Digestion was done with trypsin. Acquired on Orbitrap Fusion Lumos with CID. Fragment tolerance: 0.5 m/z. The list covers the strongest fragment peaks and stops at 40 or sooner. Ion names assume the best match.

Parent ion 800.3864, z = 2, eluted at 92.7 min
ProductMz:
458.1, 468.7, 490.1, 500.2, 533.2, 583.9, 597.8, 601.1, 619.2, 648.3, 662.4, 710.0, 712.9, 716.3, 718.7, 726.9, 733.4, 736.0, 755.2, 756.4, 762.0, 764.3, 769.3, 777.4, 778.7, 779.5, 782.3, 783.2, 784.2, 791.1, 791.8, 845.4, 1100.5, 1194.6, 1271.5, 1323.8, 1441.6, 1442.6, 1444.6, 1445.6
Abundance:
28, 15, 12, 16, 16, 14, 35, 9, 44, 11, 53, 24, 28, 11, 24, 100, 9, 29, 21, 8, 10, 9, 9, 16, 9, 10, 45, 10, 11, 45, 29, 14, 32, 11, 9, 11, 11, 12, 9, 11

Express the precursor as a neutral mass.
The expression (m/z − 1.00728) × 2 evaluates to 1598.758 Da.

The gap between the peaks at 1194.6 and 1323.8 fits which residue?
The gap equals 129.2 and corresponds to glutamate (E), which has a residue mass of 129.0.

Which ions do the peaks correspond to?
726.9 (b10²⁺), 662.4 (b9²⁺), 791.1 (precursor-H2O²⁺), 597.8 (b8²⁺), 1100.5 (y9), 500.2 (b2), 468.7 (b6²⁺), 1194.6 (b8), 1323.8 (b9)

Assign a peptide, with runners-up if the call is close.
[+229.1629]-NRPPLEEEEEE (99%)

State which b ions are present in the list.
b2, b6, b8, b9 and b10.